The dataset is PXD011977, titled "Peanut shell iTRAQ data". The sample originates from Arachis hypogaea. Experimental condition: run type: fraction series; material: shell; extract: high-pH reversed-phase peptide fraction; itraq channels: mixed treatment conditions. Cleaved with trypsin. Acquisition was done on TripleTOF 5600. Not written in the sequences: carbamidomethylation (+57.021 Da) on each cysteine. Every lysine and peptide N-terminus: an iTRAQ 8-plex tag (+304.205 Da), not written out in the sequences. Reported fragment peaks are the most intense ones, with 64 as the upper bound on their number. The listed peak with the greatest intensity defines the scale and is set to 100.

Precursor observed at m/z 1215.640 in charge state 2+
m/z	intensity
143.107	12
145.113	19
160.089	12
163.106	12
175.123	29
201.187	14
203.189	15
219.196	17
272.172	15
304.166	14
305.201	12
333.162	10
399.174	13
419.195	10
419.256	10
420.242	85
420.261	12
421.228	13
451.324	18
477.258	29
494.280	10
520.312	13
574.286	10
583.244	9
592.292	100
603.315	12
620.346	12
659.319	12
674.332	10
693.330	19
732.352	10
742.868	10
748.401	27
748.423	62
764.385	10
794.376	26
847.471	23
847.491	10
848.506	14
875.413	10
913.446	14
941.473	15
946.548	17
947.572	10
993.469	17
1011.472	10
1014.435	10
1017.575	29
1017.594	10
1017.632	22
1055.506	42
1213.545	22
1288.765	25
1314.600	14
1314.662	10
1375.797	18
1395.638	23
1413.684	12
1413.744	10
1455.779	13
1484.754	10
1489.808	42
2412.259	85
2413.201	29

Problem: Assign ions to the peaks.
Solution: [(420.242, "b1"), (477.258, "b2"), (574.286, "b3-H2O"), (592.292, "b3"), (603.315, "y5-NH3"), (620.346, "y5"), (693.330, "b4"), (748.401, "y7"), (794.376, "b5"), (847.471, "y8"), (946.548, "y9"), (1017.575, "y10"), (1055.506, "b7"), (1213.545, "b9"), (1314.600, "b10"), (1395.638, "b11-H2O"), (1413.684, "b11"), (1489.808, "y15")]

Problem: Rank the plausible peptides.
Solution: DGDTTFNSATVAVVGANFLAR
Confidence in the match: 99%

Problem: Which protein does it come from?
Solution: Pectinesterase (Ahy_A02g009573, A0A445EHF2), residues 360 to 380.

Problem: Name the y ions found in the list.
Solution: y5, y7, y8, y9, y10 and y15.

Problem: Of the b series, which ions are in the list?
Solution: b1, b2, b3, b4, b5, b7, b9, b10 and b11.